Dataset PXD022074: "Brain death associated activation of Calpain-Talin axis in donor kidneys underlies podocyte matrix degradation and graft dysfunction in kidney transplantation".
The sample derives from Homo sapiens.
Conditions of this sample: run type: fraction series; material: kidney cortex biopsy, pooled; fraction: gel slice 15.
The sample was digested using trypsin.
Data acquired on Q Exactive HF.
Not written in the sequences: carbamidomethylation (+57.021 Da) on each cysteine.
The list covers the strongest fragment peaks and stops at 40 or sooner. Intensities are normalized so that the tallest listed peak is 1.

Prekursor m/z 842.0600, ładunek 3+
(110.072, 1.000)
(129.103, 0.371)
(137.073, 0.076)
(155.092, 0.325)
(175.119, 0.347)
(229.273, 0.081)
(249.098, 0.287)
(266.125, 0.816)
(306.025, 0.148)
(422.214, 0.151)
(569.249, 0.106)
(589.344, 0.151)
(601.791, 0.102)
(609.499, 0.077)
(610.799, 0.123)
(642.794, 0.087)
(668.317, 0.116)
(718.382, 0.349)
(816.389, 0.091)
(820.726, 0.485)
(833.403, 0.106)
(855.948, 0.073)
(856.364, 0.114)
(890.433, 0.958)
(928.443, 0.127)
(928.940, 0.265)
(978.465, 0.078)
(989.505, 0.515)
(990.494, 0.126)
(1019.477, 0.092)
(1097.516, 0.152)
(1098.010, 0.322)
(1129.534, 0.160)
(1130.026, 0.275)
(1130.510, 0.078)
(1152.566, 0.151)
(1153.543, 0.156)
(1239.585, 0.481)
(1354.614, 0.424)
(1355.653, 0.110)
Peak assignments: 175.119 [y1 +R], 589.344 [y5], 718.382 [y6 +E], 833.403 [y7 +D], 890.433 [y8 +G], 989.505 [y9 +V], 1152.566 [y10 +Y], 1239.585 [y11 +S], 1354.614 [y12 +D], 928.443 [y17^2], 1129.534 [y21^2], 266.125 [b2 +HQ], 422.214 [b4 +GV], 569.249 [b5 +M(ox)], 668.317 [b6 +V], 856.364 [b8 +GM], 642.794 [b12^2], 816.389 [y7-NH3], 249.098 [b2-NH3], 110.072 [imm. H], 928.940 [y17^2 M+1]
Peptide candidates:
- HQGVM(ox)VGMGQKDSYVGDEAQSKR selected as M+1 | 85%
- another sequence or form | 15%
Molecular formula: C103H167N33O37S2; Theoretical neutral mass: 2522.1642 Da; Intensity explained: 68%; Bond coverage: 14 of 22; Observed mass: 2523.158 Da (M+1 peak)